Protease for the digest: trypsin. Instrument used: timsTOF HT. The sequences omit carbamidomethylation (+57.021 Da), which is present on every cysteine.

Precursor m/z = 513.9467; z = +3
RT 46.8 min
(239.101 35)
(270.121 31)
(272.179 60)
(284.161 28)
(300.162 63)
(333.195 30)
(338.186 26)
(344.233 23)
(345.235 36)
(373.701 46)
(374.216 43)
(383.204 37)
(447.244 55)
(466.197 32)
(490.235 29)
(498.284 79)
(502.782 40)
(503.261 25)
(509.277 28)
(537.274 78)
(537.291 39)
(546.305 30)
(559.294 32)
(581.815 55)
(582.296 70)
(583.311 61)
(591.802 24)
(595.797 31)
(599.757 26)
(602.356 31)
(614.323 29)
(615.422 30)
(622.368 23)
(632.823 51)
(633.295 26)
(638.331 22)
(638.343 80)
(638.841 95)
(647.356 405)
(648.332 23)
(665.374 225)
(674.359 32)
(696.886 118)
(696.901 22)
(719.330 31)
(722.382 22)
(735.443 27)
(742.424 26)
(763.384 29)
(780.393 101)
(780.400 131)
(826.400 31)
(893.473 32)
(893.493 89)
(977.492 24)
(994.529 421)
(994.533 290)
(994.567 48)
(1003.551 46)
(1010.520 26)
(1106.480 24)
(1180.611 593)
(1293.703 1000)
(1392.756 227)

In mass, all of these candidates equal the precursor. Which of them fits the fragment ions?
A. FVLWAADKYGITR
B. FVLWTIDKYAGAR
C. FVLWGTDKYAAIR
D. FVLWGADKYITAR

FVLWTIDKYAGAR, option B. Counting the matched b and y ions gives 7 for A, 15 for B, 7 for C and 8 for D.

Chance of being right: 99%
Identified fragments: 374.216 y4; 537.274 y5 +Y; 665.374 y6 +K; 333.195 y6²⁺; 780.400 y7 +D; 893.493 y8 +I; 447.244 y8²⁺; 994.533 y9 +T; 1180.611 y10 +W; 1293.703 y11 +L; 1392.756 y12 +V; 696.886 y12²⁺; 546.305 b4; 647.356 b5 +T; 1003.551 b8 +IDK; 763.384 y7-NH3; 977.492 y9-NH3; 581.815 y10-H2O²⁺; 582.296 y10-NH3²⁺; 638.343 y11-H2O²⁺; 742.424 b6-H2O; 638.841 b11-H2O²⁺; 674.359 b12-H2O²⁺